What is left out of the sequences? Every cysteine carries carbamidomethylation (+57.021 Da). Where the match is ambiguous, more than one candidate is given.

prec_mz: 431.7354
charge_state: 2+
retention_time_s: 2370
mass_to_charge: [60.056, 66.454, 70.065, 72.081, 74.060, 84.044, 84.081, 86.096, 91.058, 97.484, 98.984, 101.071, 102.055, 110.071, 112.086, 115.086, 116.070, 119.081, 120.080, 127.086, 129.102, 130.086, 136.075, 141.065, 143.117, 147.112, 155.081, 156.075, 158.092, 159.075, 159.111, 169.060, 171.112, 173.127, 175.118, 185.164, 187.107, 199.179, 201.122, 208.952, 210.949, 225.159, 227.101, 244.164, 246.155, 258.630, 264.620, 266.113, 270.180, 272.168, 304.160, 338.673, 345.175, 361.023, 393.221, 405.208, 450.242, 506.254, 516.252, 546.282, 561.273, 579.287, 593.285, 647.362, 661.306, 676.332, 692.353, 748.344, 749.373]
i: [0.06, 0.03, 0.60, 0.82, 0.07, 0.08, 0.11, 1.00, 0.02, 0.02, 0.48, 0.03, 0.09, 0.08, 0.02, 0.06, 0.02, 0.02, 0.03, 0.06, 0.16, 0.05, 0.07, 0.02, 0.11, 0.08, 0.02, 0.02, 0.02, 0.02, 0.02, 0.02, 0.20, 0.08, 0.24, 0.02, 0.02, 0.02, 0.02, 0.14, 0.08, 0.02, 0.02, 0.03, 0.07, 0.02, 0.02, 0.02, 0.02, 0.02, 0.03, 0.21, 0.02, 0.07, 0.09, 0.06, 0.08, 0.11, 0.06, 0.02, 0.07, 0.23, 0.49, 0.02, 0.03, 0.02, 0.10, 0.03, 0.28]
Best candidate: LGVSTTER (99%)
Modifications: none | Molecular formula: C35H63N11O14 | Calculated monoisotopic mass: 861.4556 Da | Error: +0.8 ppm | Share of listed intensity explained: 52% | Cleavages seen: 7 of 7 | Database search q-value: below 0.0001 | Observed mass: 861.456 Da
Annotated peaks: 175.118: y1, 304.160: y2, 405.208: y3, 506.254: y4, 593.285: y5, 692.353: y6, 749.373: y7, 171.112: b2, 270.180: b3, 158.092: y1-NH3, 143.117: a2, 159.111: internal-VS-CO, 187.107: internal-VS, 345.175: internal-GVST, 72.081: immonium V, 74.060: immonium T, 84.044: immonium E-H2O, 86.096: immonium L/I, 102.055: immonium E, 112.086: immonium R-NH3

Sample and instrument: Species sampled: Mus musculus. Digestion protease: trypsin. The measurements used Q Exactive as the mass spectrometer and HCD for fragmentation.